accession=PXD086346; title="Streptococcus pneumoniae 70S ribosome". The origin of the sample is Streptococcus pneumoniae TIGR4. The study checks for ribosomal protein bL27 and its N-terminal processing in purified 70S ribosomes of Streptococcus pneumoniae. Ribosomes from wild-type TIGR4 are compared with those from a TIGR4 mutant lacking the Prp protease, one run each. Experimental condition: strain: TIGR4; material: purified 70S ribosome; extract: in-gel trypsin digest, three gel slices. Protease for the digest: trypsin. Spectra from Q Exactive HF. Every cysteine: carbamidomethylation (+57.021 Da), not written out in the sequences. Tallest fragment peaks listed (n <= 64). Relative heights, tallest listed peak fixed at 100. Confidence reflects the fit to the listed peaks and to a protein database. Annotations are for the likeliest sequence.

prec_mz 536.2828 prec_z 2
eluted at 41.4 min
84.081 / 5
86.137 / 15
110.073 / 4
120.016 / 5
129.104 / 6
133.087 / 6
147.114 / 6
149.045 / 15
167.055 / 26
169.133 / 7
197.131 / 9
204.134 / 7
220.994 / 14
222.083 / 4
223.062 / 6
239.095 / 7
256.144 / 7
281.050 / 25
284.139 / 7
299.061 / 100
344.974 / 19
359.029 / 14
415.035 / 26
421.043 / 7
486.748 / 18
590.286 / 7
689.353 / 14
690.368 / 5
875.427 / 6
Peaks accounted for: 147.11 [y1]; 204.13 [y2]; 590.29 [y5]; 689.35 [y6]; 875.43 [y7]; 486.75 [y8^2+]; 197.13 [b2]; 129.10 [y1-18]; 169.13 [a2]; 84.08 [imm(K-17)]
Best candidate: VPWVDRDGK (confidence 99%)
Modified residues: none
Precursor mass error: +0.1 ppm
Matched intensity: 21%
Protein: Glutamate dehydrogenase (gdhA, A0A0H2UQJ7)
Stretches of unproven order: D5-D7